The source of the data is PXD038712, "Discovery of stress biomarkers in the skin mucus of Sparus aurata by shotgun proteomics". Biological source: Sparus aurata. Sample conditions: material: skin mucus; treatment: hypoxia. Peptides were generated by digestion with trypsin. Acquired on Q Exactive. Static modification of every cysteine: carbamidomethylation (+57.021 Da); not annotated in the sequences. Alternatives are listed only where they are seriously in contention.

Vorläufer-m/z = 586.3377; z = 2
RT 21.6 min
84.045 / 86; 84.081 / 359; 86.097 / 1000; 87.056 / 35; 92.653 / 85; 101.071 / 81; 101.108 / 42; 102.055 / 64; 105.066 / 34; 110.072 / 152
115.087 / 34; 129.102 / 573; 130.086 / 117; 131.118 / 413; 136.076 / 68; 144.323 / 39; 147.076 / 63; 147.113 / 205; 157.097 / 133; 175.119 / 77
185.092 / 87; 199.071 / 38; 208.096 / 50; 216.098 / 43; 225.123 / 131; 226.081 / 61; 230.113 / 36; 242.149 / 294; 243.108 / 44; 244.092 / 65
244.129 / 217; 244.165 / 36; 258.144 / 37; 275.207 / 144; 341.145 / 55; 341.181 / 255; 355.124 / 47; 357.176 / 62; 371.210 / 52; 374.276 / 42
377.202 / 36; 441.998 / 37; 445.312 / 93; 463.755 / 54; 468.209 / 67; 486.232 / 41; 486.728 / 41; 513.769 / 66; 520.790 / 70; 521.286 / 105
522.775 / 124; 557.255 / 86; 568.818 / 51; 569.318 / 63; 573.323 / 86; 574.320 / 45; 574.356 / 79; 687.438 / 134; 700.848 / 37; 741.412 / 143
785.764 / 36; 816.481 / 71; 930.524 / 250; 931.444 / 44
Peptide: IQDLQEKLGK
Confidence: 0.85
Other contenders: IQDQLEKLGK [0.10]
Two adjacent residues could be the other way round.
Mods: none
Elemental formula: C51H90N14O17
Precursor error: +0.0 ppm
Backbone bonds with an ion: 5 of 9
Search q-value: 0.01
Source protein: Citron rho-interacting serine/threonine kinase (CIT, A0A671UT82)
Residues the ladder does not order: I1-Q2, L4-Q5, K7-G9
Assignments (best match):
| m/z | ion |
|---|---|
| 84.045 | imm. E-18 |
| 84.081 | imm. K-17 |
| 86.097 | imm. L/I |
| 101.071 | imm. Q |
| 101.108 | imm. K |
| 102.055 | imm. E |
| 129.102 | y1-18 |
| 130.086 | y1-17 |
| 147.113 | y1 |
| 225.123 | b2-17 |
| 242.149 | b2 |
| 357.176 | b3 |
| 445.312 | y4 |
| 520.790 | y9-18^2 |
| 521.286 | y9-17^2 |
| 574.356 | y5 |
| 930.524 | y8 |